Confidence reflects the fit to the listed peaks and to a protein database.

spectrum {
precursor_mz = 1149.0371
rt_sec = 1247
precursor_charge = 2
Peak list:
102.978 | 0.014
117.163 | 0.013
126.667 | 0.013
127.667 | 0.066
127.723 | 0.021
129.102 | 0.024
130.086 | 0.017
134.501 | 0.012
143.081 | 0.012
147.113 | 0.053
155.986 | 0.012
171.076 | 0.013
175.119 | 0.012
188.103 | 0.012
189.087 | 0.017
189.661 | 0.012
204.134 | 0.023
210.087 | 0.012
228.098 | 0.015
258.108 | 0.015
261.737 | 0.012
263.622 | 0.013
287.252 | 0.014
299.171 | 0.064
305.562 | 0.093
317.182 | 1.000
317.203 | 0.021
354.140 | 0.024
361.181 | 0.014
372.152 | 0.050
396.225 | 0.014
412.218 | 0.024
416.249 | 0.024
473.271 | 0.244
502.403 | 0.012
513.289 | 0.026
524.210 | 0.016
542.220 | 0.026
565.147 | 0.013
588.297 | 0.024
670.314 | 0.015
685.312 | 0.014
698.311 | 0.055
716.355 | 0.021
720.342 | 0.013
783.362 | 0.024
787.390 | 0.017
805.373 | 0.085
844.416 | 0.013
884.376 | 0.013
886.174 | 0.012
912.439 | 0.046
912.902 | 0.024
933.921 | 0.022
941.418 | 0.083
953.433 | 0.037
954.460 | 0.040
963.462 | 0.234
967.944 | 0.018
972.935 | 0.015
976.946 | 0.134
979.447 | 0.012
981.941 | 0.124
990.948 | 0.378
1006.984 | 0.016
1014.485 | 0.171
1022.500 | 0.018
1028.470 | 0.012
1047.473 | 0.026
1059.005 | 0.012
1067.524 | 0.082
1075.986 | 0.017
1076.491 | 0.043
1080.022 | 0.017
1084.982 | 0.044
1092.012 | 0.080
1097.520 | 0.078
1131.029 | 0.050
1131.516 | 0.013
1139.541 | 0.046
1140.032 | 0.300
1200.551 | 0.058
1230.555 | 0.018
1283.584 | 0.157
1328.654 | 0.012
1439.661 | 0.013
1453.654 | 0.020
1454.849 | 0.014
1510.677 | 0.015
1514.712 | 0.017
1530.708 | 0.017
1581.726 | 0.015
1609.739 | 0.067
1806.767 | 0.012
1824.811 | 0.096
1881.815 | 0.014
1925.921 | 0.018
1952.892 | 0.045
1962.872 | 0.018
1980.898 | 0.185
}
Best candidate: GGP[Oxidation]GSP[Oxidation]GP[Oxidation]KGEKGEP[Oxidation]GGAGADGVP[Oxidation]GK (prob. 75%)
Precursor neutral mass: 2296.060 Da
Annotated peaks: y1-H2O at 129.102; y1-NH3 at 130.086; internal GP[Oxidation]-CO at 143.081; y1 at 147.113; internal GP[Oxidation] at 171.076; y2 at 204.134; b3-H2O at 210.087; b3 at 228.098; internal P[Oxidation]GS at 258.108; y3-H2O at 299.171; y3 at 317.182; b5-H2O at 354.140; b5 at 372.152; internal P[Oxidation]GP[Oxidation]K at 412.218; y4 at 416.249; y5 at 473.271; b7-H2O at 524.210; b7 at 542.220; y6 at 588.297; y8 at 716.355; y16-H2O^2 at 720.342; b9 at 783.362; y9 at 787.390; y10 at 844.416; b21^2 at 912.902; b22^2 at 941.418; y21-H2O^2 at 954.460; y21^2 at 963.462; b23-H2O^2 at 981.941; b23^2 at 990.948; y22^2 at 1006.984; y12 at 1014.485; b24^2 at 1047.473; b25^2 at 1075.986; y24^2 at 1092.012; b12 at 1097.520; p-H2O^2 at 1140.032; y14 at 1200.551; b14 at 1283.584; y15 at 1328.654; y16-H2O at 1439.661; b16 at 1453.654; b17 at 1510.677; y17 at 1514.712; b18 at 1581.726; b21 at 1824.811; b22 at 1881.815; y21 at 1925.921; a23 at 1952.892; b23-H2O at 1962.872; b23 at 1980.898

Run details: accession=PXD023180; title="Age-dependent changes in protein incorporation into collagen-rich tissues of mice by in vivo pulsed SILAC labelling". Taxon: Mus musculus. Experimental condition: treatment: pulsed SILAC heavy lysine diet. Digestion of the proteins employed trypsin. Fragmentation type: HCD.